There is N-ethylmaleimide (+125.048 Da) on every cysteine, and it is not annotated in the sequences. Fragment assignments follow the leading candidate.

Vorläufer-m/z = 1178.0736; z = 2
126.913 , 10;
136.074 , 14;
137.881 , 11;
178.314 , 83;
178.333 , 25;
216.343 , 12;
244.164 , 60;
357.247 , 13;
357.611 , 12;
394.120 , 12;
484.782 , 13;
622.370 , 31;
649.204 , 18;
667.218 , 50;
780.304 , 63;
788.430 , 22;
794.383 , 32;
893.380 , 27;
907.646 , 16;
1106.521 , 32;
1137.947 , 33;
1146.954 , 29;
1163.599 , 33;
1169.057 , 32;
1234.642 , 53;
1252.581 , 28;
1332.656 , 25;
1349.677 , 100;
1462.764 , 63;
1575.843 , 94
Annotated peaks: 136.074 immonium Y | 244.164 y2 | 357.247 y3 | 394.120 b3 | 622.370 y6 | 649.204 b6-H2O | 667.218 b6 | 780.304 b7 | 788.430 y15^2 | 893.380 b8 | 1163.599 y11 | 1169.057 parent-H2O^2 | 1234.642 y12 | 1332.656 y13-NH3 | 1349.677 y13 | 1462.764 y14 | 1575.843 y15
Putative peptide: DDYSEGILLDANENALGHALPK
How sure: fairly high, 90%
Alternative assignments: none in contention
PTMs: none | Theoretical neutral mass: 2354.1390 Da | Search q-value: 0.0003 | Order not shown by the fragments: D1-Y3, S4-G6, N12-L16, G17-A19, P21-K22

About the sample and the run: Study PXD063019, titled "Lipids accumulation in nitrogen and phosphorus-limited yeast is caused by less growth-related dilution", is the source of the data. Species listed for the study: Yarrowia lipolytica and Rhodotorula toruloides. Experimental condition: strain: IFO0880; material: cells; method: label-free data-dependent acquisition, Orbitrap Fusion Lumos. Digestion protease: trypsin. How were the ions fragmented? By HCD.